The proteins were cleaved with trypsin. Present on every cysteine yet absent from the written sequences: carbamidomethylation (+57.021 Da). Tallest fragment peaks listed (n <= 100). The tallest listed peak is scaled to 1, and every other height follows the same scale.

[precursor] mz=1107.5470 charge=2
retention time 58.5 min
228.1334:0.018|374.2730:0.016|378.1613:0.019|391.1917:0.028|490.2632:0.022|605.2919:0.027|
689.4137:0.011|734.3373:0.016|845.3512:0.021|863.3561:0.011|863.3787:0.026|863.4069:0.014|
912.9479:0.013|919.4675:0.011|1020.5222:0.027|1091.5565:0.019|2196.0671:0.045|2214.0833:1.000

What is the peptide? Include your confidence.
* LNYVDEEIFATDDTVDKVK: 0.99

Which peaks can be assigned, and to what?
{"228.1334": "b(2)", "374.2730": "y(3)", "391.1917": "b(3)", "490.2632": "b(4)", "605.2919": "b(5)", "689.4137": "y(6)", "734.3373": "b(6)", "845.3512": "b(7)-H2O", "863.3787": "b(7)", "919.4675": "y(8)", "1020.5222": "y(9)", "1091.5565": "y(10)", "2214.0833": "prec"}

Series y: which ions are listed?
y3, y6, y8, y9 and y10.

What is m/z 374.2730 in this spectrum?
The ion y(3) accounts for m/z 374.2730: the last 3 residues (KVK), charge 1+.

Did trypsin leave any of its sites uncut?
1: after K17.

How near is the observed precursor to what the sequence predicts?
The theoretical value, m/z 1107.5443, yields a relative error of +2.5 ppm.